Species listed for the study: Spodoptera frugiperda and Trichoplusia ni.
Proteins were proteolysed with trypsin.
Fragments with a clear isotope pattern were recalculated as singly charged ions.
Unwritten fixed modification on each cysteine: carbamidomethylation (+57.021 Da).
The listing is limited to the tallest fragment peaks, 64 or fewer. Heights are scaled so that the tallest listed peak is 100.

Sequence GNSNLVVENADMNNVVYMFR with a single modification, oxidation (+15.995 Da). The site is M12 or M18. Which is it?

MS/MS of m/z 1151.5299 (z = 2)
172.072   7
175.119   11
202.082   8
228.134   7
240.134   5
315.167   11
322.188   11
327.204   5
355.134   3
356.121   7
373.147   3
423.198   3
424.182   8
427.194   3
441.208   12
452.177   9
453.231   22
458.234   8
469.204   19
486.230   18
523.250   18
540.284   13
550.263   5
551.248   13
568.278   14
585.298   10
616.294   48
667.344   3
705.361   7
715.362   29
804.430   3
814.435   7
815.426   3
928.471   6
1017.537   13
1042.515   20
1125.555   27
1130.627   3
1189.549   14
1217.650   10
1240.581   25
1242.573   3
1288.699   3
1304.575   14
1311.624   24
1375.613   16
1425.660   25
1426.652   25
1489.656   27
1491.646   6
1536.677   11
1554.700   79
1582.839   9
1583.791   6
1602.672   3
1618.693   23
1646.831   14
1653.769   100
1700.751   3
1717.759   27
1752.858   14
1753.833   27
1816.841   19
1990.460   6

On the basis of y3 at 453.231, y4 at 616.294 and y5 at 715.362, the site that fits is M12, not M18. The modification is on M12: GNSNLVVENADM[Oxidation]NNVVYMFR.

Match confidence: 0.99
Peak identities:
175.119	y1 +R
322.188	y2 +F
453.231	y3 +M
616.294	y4 +Y
715.362	y5 +V
814.435	y6 +V
928.471	y7 +N
1042.515	y8 +N
1189.549	y9 +M[Oxidation]
1304.575	y10 +D
1375.613	y11 +A
1489.656	y12 +N
1618.693	y13 +E
1717.759	y14 +V
1816.841	y15 +V
172.072	b2 +GN
373.147	b4 +SN
486.230	b5 +L
585.298	b6 +V
1125.555	y9-CH4SO
1240.581	y10-CH4SO
1311.624	y11-CH4SO
1425.660	y12-CH4SO
1554.700	y13-CH4SO
1653.769	y14-CH4SO
1700.751	y14-NH3
355.134	b4-H2O
356.121	b4-NH3
469.204	b5-NH3
568.278	b6-NH3
667.344	b7-NH3
458.234	a5
315.167	internal SNL
327.204	internal NLV
1426.652	y12-CH4SO M+1